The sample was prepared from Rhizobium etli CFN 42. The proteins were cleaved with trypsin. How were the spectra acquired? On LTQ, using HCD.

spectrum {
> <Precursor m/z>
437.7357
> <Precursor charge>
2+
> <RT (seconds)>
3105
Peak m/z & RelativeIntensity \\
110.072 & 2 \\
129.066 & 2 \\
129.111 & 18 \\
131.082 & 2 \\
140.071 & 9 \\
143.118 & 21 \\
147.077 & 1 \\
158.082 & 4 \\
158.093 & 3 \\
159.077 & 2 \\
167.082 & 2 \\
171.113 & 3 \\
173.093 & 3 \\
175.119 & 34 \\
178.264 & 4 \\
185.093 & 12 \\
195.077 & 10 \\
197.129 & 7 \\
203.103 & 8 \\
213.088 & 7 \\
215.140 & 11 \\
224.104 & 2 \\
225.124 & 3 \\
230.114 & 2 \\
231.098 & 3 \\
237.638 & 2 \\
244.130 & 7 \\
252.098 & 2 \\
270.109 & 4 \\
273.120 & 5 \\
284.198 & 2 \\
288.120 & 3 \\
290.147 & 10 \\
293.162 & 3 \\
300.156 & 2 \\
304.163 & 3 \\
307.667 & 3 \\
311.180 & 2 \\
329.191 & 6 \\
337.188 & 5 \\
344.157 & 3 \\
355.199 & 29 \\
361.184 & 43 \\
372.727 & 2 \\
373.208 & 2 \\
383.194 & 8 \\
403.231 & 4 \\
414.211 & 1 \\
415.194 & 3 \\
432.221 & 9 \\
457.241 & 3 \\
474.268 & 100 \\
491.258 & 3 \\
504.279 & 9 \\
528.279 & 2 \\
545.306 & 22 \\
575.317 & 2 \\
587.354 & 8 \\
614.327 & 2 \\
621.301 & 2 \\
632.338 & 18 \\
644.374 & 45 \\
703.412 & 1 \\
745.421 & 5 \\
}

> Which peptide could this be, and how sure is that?
ETGILADR
Chance of being right: 0.99
Runners-up: -

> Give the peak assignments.
474.268,y4
644.374,y6
361.184,y3
175.119,y1
143.118,int(GI-CO)
290.147,y2
203.103,a2
383.194,b4-H2O
587.354,y5
213.088,b2-H2O
745.421,y7
273.120,y2-NH3
270.109,b3-H2O
158.093,y1-NH3
288.120,b3
344.157,y3-NH3
231.098,b2
457.241,y4-NH3
171.113,int(GI)
159.077,int(TG)
300.156,int(LAD)
131.082,int(TG-CO)
284.198,int(GIL)
237.638,y4++

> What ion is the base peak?
Assignment for m/z 474.268: y4, i.e. the last 4 residues (LADR), charge 1+.

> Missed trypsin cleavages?
There are none.